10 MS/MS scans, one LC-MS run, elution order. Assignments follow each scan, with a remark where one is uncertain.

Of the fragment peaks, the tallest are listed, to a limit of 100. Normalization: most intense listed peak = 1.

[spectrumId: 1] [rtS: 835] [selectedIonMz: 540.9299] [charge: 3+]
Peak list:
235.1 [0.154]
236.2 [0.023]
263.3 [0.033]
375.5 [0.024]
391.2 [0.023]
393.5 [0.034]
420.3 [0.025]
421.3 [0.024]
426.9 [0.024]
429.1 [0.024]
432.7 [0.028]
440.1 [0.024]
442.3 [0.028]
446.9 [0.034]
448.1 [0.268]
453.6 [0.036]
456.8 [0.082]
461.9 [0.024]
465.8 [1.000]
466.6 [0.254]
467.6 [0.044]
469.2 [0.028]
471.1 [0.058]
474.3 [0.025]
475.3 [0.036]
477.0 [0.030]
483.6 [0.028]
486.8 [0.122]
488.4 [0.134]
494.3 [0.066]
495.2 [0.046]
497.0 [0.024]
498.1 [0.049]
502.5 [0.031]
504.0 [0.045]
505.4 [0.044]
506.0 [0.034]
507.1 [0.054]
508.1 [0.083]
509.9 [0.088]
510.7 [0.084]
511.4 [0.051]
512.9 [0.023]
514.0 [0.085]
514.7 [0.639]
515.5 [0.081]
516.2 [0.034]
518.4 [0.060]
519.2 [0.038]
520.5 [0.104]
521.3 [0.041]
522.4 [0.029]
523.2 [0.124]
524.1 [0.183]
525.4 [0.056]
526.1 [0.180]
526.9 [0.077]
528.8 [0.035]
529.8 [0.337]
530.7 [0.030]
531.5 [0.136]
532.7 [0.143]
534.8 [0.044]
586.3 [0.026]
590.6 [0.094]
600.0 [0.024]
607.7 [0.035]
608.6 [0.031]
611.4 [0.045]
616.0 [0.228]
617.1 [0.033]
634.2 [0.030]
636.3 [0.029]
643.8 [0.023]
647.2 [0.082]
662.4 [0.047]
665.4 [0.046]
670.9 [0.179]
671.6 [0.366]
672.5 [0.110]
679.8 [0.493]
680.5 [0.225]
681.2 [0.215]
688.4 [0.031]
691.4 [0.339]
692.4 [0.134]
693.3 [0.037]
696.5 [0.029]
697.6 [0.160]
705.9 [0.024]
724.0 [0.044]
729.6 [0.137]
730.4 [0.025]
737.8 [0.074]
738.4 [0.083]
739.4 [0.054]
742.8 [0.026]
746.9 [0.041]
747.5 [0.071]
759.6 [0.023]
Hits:
* YVQK[+57.0215]DGRHC[+57.0215]C[+57.0215]LK - tentative
* YVQKDGRH[+57.0215]C[+57.0215]C[+57.0215]LK - speculative
* YVQKD[+57.0215]GRHC[+57.0215]C[+57.0215]LK - speculative
Localization is not certain.
Interpreted peaks, assuming the first:
| m/z | ion |
|---|---|
| 465.8 | y7++ |
| 679.8 | y10++ |
| 691.4 | b5+ |
| 616.0 | y9++ |
| 235.1 | a2+ |
| 729.6 | y11++ |
| 692.4 | b5+ M+1 |
| 523.2 | y8++ |
| 420.3 | y3+ |
| 391.2 | b3+ |

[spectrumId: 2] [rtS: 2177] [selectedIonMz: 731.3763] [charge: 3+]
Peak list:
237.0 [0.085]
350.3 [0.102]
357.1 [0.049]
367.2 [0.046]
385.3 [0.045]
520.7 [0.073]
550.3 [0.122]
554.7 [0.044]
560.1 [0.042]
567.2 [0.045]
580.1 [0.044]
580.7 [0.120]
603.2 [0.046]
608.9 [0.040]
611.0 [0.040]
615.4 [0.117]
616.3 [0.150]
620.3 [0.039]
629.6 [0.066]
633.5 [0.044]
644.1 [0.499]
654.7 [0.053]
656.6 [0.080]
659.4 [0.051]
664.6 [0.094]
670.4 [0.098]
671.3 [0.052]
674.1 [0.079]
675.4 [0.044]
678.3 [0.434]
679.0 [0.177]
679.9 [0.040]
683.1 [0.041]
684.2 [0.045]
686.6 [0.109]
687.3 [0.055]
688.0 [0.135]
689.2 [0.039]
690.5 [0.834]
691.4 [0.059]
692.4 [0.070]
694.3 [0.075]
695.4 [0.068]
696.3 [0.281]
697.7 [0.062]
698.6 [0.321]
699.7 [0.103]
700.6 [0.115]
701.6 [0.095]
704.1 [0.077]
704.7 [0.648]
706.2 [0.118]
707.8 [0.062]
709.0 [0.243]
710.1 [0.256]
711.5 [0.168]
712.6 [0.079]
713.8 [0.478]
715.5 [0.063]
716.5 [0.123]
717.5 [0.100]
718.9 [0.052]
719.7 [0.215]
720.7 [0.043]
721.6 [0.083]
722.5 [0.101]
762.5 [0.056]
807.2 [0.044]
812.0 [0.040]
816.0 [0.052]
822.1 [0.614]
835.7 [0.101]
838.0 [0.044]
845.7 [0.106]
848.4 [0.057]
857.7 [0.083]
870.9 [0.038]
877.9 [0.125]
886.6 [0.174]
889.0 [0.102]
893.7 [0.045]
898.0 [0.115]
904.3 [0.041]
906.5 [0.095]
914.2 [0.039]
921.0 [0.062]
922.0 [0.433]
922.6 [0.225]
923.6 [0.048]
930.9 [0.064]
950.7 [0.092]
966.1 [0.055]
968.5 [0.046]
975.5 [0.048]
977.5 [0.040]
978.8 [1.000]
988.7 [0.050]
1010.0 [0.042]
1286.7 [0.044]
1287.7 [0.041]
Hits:
* VHLAEPSGDPAKEC[+57.0215]K[+57.0215]EIVR - tentative
* VHLAEPSGDPAKEC[+57.0215]KE[+57.0215]IVR - speculative
Localization is not certain.
Interpreted peaks, assuming the first:
| m/z | ion |
|---|---|
| 978.8 | y17++ |
| 822.1 | y14++ |
| 644.1 | y10++ |
| 922.0 | y16++ |
| 698.6 | y18+++ |
| 886.6 | y15++ |
| 716.5 | b7-H2O+ |
| 550.3 | b5+ |
| 350.3 | b3+ |
| 906.5 | b9+ |
| 237.0 | b2+ |
| 1286.7 | y10+ |
| 1287.7 | y10+ M+1 |

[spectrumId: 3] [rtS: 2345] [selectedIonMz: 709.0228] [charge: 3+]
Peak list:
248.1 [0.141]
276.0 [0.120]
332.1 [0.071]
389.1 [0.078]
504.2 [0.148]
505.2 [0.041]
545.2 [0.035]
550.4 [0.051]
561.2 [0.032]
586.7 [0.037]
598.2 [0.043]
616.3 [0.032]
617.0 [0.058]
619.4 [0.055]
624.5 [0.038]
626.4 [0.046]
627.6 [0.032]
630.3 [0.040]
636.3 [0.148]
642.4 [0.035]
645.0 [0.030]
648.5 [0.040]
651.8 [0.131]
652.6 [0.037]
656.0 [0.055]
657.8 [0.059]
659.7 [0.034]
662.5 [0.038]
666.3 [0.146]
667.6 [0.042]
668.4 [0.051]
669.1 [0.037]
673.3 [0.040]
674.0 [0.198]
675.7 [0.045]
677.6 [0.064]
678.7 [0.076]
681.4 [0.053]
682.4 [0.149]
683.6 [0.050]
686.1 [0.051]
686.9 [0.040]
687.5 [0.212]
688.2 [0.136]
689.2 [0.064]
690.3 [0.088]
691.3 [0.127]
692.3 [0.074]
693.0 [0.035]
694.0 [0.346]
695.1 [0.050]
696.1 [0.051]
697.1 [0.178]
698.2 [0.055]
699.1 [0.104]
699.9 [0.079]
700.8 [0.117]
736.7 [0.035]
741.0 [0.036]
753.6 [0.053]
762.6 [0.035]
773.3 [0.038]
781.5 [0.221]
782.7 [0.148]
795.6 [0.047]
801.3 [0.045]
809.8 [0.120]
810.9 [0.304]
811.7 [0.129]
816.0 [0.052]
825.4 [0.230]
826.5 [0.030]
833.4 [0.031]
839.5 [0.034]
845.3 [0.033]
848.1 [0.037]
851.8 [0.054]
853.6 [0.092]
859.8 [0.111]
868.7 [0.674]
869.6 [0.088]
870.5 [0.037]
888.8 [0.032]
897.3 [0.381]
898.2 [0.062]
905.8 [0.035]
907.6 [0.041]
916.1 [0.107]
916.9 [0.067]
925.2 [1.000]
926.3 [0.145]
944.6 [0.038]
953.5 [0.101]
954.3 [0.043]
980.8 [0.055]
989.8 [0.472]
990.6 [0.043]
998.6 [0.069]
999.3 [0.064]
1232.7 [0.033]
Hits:
* SDFGKFVLSSGKFYGDLEK selected as M+1 - good
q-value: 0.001
Protein's organism: Mus musculus
Interpreted peaks:
| m/z | ion |
|---|---|
| 925.2 | b17++ |
| 868.7 | b16++ |
| 989.8 | b18++ |
| 810.9 | b15++ |
| 781.5 | b7+ |
| 682.4 | b6+ |
| 504.2 | y4+ |
| 276.0 | y2+ |
| 700.8 | b13++ |
| 859.8 | y15++ or b16-H2O++ |
| 916.1 | b17-H2O++ |
| 853.6 | y7-H2O+ |
| 683.6 | b6+ M+1 |
| 795.6 | y14++ |
| 505.2 | y4+ M+1 |
| 561.2 | y5+ |

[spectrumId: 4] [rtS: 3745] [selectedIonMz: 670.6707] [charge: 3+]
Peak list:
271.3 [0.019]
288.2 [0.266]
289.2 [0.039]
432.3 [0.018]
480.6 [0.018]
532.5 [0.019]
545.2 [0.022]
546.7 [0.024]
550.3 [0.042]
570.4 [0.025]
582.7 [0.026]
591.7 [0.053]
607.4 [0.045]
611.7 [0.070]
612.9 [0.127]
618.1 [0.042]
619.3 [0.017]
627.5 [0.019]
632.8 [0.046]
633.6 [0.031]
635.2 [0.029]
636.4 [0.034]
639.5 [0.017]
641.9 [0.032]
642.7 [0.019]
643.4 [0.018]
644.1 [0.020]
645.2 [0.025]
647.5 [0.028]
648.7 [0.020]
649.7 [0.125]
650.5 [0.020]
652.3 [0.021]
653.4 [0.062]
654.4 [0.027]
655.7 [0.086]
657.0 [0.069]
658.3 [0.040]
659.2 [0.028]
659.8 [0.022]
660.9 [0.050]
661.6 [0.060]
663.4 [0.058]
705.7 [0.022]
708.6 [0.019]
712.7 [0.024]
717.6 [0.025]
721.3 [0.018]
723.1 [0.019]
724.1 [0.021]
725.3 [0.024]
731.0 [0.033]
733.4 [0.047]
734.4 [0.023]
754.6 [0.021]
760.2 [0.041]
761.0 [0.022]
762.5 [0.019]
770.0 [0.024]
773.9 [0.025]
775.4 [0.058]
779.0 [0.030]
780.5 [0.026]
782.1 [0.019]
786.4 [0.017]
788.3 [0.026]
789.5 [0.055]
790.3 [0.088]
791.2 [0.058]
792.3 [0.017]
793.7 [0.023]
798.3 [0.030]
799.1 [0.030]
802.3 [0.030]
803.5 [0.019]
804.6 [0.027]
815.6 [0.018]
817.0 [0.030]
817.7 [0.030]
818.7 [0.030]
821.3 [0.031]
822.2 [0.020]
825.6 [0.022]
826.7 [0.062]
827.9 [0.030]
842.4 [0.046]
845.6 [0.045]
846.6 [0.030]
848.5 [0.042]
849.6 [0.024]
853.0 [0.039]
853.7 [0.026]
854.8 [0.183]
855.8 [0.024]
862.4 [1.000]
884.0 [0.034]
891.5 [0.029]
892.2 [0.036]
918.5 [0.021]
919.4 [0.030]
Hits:
* SSKELEDM[+57.0215]NQKLFDLR - speculative
* SSKELEDMNQK[+57.0215]LFDLR - speculative
* SSKELED[+57.0215]MNQKLFDLR - speculative
* SSKELE[+57.0215]DMNQKLFDLR - speculative
Localization is not certain.
Interpreted peaks, assuming the first:
| m/z | ion |
|---|---|
| 862.4 | b14++ |
| 288.2 | y2+ |
| 854.8 | y13++ |
| 612.9 | y14+++ or b15+++ |
| 790.3 | y12++ |
| 663.4 | y5+ |
| 550.3 | y4+ |
| 545.2 | b5+ |

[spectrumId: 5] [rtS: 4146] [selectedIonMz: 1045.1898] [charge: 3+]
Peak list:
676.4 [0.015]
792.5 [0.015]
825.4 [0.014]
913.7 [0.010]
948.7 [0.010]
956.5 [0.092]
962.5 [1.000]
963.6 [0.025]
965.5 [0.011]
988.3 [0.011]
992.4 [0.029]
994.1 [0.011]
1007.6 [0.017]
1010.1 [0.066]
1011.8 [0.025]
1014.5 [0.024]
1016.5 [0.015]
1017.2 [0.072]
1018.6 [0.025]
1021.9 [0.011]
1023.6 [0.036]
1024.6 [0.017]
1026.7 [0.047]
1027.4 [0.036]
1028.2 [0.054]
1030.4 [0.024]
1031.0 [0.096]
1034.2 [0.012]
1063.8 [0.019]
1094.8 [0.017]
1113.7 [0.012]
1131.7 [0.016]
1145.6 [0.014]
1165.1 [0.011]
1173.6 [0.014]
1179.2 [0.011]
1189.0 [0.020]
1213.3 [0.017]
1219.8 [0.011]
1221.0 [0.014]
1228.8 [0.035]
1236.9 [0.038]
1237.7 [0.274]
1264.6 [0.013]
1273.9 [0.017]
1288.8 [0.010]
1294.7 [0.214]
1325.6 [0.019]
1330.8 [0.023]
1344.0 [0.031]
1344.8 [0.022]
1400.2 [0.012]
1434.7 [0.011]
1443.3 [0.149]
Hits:
* TFPTVNPSTGEVIC[+57.0215]QVAEGN[+0.9840]KEDVDKAVK - tentative
* TFPTVNPSTGEVIC[+57.0215]Q[+0.9840]VAEGNKEDVDKAVK - speculative
* TFPTVNPSTGEVIC[+57.0215]QVAEGNKEDVDKAVK selected as M+1 - speculative
Interpreted peaks, assuming the first:
| m/z | ion |
|---|---|
| 962.5 | y27+++ |
| 1237.7 | y23++ |
| 1294.7 | y24++ |
| 1443.3 | y27++ |
| 1228.8 | y23-H2O++ |
| 1011.8 | y28+++ |
| 1014.5 | y9-NH3+ |
| 1189.0 | y22++ |

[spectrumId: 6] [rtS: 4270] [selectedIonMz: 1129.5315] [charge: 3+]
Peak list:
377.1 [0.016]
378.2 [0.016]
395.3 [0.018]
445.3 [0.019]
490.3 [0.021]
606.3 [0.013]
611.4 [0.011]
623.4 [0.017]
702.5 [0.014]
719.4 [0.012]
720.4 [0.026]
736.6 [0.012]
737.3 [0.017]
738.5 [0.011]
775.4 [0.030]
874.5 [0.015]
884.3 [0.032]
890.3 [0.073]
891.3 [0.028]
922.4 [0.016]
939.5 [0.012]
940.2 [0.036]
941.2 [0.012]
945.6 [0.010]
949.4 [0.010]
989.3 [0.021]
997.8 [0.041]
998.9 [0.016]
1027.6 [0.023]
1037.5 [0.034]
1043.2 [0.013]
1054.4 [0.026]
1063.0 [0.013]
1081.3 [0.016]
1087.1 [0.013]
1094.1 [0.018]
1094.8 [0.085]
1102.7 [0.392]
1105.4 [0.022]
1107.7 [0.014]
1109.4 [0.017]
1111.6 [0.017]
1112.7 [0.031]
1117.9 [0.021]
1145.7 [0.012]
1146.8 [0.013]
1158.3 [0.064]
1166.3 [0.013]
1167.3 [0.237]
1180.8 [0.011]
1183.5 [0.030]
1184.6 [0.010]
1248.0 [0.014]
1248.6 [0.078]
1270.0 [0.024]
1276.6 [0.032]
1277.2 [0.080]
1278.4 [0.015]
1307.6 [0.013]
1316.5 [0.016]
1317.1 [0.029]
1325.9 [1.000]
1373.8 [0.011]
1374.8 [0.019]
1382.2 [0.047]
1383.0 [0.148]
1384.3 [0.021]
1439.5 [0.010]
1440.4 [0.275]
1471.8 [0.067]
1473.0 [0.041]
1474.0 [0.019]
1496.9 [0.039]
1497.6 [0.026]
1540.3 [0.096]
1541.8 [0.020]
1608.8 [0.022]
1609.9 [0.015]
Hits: no reliable match

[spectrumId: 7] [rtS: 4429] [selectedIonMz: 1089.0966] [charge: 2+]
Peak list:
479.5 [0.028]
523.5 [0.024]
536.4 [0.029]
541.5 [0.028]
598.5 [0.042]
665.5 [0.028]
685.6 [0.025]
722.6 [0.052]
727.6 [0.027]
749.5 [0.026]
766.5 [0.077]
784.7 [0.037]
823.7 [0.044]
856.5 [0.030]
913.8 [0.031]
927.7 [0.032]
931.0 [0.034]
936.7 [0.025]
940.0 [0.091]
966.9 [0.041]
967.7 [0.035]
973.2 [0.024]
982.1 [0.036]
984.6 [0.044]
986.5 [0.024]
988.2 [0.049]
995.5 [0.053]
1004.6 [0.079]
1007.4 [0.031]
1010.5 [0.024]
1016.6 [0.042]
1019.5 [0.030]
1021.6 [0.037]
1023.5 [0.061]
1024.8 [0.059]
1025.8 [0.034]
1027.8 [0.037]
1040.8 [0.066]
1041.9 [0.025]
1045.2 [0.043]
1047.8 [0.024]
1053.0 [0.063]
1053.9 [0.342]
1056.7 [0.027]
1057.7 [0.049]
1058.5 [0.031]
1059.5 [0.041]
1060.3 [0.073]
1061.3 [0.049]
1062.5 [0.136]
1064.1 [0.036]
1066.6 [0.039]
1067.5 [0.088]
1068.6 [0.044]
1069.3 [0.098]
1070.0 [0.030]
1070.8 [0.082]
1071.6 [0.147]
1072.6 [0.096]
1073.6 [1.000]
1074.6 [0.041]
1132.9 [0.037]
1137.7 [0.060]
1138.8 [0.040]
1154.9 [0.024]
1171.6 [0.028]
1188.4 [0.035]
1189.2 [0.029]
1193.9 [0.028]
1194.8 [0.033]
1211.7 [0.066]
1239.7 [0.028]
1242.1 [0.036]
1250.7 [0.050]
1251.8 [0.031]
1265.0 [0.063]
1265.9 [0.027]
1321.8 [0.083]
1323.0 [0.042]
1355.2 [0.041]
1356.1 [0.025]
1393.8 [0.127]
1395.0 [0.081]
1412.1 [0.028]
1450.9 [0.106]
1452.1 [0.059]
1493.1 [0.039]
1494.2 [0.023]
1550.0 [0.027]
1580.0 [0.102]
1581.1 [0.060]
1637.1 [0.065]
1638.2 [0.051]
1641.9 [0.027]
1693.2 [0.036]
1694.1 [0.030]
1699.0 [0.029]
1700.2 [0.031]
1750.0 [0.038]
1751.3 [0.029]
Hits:
* AVEKLSVEALNSLTGEFK[+57.0215]GK - tentative
* AVEKLSVEALNSLTGE[+57.0215]FKGK - speculative
Localization is not certain.
Interpreted peaks, assuming the first:
| m/z | ion |
|---|---|
| 1053.9 | y19++ |
| 1450.9 | y13+ |
| 940.0 | y17++ |
| 1321.8 | y12+ |
| 1040.8 | b10+ |
| 722.6 | y6+ |
| 1250.7 | y11+ |
| 1323.0 | y12+ M+1 |
| 1750.0 | y16+ |
| 927.7 | b9+ |
| 1251.8 | y11+ M+1 |
| 856.5 | b8+ |
| 536.4 | y4+ |
| 541.5 | b5+ |
| 665.5 | y5+ |
| 1641.9 | b16+ |
| 727.6 | b7+ |
| 1550.0 | y14+ |
| 1041.9 | b10+ M+1 |
| 936.7 | y8+ |
| 523.5 | b5-H2O+ |

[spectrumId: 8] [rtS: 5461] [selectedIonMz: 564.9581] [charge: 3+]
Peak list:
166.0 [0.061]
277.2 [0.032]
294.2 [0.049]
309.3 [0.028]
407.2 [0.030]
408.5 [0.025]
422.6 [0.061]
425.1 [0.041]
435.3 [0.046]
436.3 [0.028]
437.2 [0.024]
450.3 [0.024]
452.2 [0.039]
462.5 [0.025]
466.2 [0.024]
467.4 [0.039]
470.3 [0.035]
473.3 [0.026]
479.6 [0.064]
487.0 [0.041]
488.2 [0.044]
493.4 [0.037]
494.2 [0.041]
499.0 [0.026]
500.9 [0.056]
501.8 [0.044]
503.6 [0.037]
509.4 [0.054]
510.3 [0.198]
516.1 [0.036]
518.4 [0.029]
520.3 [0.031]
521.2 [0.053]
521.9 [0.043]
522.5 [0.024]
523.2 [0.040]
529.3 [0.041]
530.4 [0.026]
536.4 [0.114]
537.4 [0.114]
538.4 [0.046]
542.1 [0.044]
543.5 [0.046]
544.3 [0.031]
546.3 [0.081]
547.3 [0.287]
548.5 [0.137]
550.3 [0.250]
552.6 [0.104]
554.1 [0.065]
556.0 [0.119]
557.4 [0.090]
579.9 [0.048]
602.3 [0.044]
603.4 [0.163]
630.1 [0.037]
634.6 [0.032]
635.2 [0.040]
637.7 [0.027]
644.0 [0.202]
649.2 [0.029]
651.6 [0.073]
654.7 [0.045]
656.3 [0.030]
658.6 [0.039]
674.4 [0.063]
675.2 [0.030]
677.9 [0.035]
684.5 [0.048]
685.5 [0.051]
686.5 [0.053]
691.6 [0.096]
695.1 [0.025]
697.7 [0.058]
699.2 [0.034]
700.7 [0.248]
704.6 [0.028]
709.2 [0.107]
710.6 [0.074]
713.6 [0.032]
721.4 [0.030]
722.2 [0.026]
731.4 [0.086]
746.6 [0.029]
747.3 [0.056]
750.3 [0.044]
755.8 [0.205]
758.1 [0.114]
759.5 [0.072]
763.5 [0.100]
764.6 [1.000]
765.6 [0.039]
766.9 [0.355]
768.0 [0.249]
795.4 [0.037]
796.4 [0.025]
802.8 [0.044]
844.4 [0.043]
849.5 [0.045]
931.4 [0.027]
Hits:
* SADTLWGIQK[+57.0215]ELQF - fair
* SADTLWGIQKE[+57.0215]LQF - speculative
Localization is not certain.
Interpreted peaks, assuming the first:
| m/z | ion |
|---|---|
| 764.6 | b13++ |
| 700.7 | b12++ |
| 644.0 | b11++ |
| 510.3 | y8++ |
| 603.4 | y9++ |
| 536.4 | y4+ |
| 691.6 | b12-H2O++ |
| 731.4 | b7+ |
| 674.4 | b6+ |
| 166.0 | y1+ |
| 294.2 | y2+ |
| 849.5 | y6+ |
| 488.2 | b5+ |
| 844.4 | b8+ |
| 407.2 | y3+ |
| 675.2 | b6+ M+1 |
| 721.4 | y5+ |

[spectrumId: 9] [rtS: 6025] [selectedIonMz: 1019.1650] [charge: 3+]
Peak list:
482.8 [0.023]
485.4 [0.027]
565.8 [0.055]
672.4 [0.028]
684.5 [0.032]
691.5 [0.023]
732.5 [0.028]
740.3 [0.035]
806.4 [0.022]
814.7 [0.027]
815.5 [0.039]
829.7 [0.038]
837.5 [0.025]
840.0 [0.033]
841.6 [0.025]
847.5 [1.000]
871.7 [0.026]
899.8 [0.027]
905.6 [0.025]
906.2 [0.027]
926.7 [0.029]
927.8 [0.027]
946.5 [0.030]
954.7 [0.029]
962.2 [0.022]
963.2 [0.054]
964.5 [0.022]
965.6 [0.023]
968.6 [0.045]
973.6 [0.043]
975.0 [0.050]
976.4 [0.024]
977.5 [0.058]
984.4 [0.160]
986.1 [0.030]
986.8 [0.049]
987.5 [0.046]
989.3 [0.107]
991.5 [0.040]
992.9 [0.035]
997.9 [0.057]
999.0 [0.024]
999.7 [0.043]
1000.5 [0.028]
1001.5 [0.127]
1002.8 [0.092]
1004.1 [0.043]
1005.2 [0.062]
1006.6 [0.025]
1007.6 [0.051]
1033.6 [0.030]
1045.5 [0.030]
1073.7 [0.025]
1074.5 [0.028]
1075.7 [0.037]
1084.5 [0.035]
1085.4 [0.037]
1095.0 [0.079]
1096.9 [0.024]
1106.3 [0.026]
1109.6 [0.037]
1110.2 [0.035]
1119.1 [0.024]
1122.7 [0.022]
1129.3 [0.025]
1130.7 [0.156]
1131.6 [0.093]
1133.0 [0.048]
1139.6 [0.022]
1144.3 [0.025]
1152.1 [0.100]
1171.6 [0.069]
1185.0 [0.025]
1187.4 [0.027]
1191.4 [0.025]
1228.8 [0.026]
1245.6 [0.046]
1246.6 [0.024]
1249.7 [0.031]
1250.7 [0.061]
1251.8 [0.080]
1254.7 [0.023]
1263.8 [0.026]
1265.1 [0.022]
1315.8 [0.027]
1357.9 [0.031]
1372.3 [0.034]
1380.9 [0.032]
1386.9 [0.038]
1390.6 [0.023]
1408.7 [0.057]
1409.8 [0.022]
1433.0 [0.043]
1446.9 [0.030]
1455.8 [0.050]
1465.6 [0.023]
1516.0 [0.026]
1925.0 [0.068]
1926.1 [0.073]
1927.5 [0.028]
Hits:
* LFAPAQSQDDPYLSIYDPPVPDFTVMK selected as M+1 - good
Protein's organism: Mus musculus
Interpreted peaks:
| m/z | ion |
|---|---|
| 1130.7 | y10+ |
| 1131.6 | y10+ M+1 |
| 1002.8 | b18-H2O++ |
| 1926.1 | b17+ M+1 |
| 1925.0 | b17+ |
| 1408.7 | y12+ |
| 1245.6 | y11+ |
| 740.3 | y6+ |
| 1033.6 | y9+ |
| 1073.7 | b10+ |
| 837.5 | y7+ |
| 1246.6 | y11+ M+1 |
| 1409.8 | y12+ M+1 |

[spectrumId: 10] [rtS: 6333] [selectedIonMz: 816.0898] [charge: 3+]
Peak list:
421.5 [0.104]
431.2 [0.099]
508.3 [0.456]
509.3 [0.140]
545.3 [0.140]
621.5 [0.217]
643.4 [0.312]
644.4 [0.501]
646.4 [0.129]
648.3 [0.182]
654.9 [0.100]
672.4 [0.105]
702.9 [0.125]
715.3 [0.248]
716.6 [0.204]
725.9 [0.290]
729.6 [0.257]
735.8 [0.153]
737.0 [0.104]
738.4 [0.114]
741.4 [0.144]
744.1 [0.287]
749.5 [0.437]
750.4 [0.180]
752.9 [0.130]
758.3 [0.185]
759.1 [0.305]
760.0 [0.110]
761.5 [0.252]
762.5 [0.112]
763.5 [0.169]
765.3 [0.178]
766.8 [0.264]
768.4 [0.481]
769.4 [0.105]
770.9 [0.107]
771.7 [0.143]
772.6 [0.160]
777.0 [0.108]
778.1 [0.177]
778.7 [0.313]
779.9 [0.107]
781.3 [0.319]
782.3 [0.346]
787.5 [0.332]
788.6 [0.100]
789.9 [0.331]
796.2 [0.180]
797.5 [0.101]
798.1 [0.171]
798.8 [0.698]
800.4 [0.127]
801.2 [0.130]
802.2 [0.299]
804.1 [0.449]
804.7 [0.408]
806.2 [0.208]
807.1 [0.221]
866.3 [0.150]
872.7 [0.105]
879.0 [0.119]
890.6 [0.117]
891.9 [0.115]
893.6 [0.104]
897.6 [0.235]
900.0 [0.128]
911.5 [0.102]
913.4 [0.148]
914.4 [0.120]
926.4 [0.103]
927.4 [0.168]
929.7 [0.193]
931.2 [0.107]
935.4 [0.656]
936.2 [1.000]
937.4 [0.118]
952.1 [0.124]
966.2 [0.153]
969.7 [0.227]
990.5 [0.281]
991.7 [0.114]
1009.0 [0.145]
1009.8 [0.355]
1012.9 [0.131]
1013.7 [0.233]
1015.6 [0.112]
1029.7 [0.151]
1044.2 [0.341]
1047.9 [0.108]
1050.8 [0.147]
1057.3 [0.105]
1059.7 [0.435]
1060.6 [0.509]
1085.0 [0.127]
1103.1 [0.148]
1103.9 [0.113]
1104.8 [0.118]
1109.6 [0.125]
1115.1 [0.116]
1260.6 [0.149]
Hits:
* AVKESTVTLQQ[+0.9840]AEYEFLSFVR - fair
* AVKESTVTLQ[+0.9840]QAEYEFLSFVR - speculative
Localization is not certain.
Protein's organism: Mus musculus
Interpreted peaks, assuming the first:
| m/z | ion |
|---|---|
| 1060.6 | y8+ |
| 768.4 | y6+ |
| 508.3 | y4+ |
| 1009.8 | y17++ |
| 759.1 | y12++ |
| 715.3 | b7+ |
| 897.6 | y7+ |
| 1013.7 | b18++ |
| 866.3 | y14++ |
| 1260.6 | y10+ |
| 913.4 | b16++ |
| 509.3 | y4+ M+1 |
| 769.4 | y6+ M+1 |
| 911.5 | b9-H2O+ |

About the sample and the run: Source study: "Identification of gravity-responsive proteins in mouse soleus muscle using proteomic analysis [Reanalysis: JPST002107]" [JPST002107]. Sample from Mus musculus. The proteins underwent trypsin digestion. For these measurements the instrument was LTQ Orbitrap Elite and fragmentation was done by CID. MS2 resolution: low (0.5 m/z tolerance).